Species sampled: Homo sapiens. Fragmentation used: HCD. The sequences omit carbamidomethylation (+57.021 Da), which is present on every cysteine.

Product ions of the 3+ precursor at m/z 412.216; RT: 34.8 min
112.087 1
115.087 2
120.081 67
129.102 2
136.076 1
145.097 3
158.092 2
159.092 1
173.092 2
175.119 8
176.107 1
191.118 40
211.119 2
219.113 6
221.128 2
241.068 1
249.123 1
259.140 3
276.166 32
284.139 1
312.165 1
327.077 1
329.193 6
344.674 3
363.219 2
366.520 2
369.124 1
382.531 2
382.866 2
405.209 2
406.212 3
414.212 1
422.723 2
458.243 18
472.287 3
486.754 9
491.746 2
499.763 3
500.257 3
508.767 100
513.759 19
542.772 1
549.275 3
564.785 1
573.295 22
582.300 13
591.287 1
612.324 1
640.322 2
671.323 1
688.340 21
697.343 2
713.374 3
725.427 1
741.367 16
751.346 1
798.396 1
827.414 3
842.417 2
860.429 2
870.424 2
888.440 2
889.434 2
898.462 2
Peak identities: y1 +R 175.119; y2 +T 276.166; y3 +E 405.209; y4 +W 591.287; y5 +P 688.340; y5^2+ 344.674; y6^2+ +R 422.723; y7^2+ +A 458.243; y8^2+ +T 508.767; y9^2+ +F 582.300; b2 +AF 219.113; y1-17 158.092; y2-17 259.140; y6-17 827.414; y6-17^2+ 414.212; y8-18^2+ 499.763; y8-17^2+ 500.257; y9-18^2+ 573.295; a2 191.118; precursor-18^3+ 406.212; int(TA-28) 145.097; int(TA) 173.092; int(FT-28) 221.128; int(FT) 249.123; int(PW) 284.139; int(TAR) 329.193; imm. R-17 112.087; imm. F 120.081; imm. W 159.092
Matches: {"AFTARPWETR": "confident"}
Mods: none
Matched intensity: 78%
Species: Homo sapiens